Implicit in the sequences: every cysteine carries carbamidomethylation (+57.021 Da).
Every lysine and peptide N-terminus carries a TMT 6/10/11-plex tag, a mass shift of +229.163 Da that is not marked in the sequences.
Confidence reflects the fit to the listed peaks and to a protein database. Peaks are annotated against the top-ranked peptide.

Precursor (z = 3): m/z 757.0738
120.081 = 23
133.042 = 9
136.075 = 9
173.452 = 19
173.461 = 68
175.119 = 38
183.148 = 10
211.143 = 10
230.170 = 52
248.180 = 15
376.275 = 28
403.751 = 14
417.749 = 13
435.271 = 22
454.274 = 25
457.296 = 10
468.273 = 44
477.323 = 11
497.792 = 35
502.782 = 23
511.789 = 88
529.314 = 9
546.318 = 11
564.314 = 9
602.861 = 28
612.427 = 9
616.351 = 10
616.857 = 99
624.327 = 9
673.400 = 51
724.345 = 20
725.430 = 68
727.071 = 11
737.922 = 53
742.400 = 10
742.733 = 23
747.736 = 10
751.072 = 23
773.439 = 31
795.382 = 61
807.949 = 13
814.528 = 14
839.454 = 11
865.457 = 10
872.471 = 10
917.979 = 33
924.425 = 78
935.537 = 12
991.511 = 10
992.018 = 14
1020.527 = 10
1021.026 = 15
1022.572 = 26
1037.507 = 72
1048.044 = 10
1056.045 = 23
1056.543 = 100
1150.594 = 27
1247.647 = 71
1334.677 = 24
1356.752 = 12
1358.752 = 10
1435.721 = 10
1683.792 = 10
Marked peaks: 175.12 = y1 | 435.27 = y3 | 564.31 = y4 | 724.35 = y5 | 795.38 = y6 | 924.43 = y7 | 1037.51 = y8 | 1150.59 = y9 | 1247.65 = y10 | 624.33 = y10^2 | 1334.68 = y11 | 1435.72 = y12 | 417.75 = b3^2 | 935.54 = b4 | 468.27 = b4^2 | 1022.57 = b5 | 511.79 = b5^2 | 616.86 = b7^2 | 673.40 = b8^2 | 737.92 = b9^2 | 773.44 = b10^2 | 917.98 = b12^2 | 991.51 = b13^2 | 1048.04 = b14^2 | 502.78 = b5-H2O^2 | 751.07 = parent-H2O^3 | 183.15 = int(PL-CO) | 211.14 = int(PL) | 120.08 = imm F | 133.04 = imm C(cam) | 230.17 = intact tag | 992.02 = b13^2 iso1
Matches:
  KCSTSPLLEACEFLR | near certain
Formula: C93[13C]8H167N23[15N]2O29S2 | Theoretical neutral mass: 2268.2012 Da | Share of listed intensity explained: 62% | Backbone bonds with an ion: 12 of 14 | Protein match: Lactotransferrin (LTF, P02788) | Residues: 695-709 | Organism: Homo sapiens | Measured neutral mass: 2268.200 Da | Residues the ladder does not order: K1-S3

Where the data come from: Organism: Homo sapiens. Experimental condition: material: sperm from semen; clinical group: normal. Protease: trypsin. These are HCD spectra acquired on Orbitrap Fusion.